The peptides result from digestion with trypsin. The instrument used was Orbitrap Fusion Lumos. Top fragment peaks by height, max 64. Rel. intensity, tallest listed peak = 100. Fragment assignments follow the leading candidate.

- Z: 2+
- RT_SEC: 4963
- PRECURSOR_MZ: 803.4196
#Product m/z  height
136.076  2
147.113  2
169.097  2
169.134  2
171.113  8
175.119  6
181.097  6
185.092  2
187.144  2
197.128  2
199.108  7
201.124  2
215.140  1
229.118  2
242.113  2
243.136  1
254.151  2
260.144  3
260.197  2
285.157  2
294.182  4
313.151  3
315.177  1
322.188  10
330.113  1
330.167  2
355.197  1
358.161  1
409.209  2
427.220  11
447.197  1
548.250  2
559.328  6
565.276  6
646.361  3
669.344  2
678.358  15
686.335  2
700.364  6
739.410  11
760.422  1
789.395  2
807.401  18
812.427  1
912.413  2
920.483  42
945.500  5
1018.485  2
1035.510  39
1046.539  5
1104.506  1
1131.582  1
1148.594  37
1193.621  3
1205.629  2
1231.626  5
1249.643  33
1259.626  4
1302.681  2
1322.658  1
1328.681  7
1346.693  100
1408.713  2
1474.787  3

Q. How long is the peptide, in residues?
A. 13 residues in total.

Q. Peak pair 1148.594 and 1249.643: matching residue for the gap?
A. It works out to 101.049, which fits threonine (T) (residue mass 101.048).

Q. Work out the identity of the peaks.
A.
ion	m/z
internal PT-28	171.113
y1	175.119
internal PT-18	181.097
internal TL-28	187.144
internal TL-18	197.128
internal PT	199.108
internal LD-28	201.124
internal TL	215.140
internal LD	229.118
internal LE	243.136
b2	260.144
y2	322.188
internal TLD	330.167
internal DLE	358.161
internal PTLD	427.220
y4-17	548.250
y4	565.276
internal PTLDLE	669.344
y5	678.358
y6-18	789.395
y6	807.401
y7	920.483
y8-17	1018.485
y8	1035.510
y9	1148.594
y10-18	1231.626
y10	1249.643
y11-18	1328.681
y11	1346.693
y12	1474.787

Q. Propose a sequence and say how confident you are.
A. MKPTLDLELNEFR
Assignment confidence: high, 99%

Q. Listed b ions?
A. b2.

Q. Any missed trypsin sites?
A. No missed cleavages.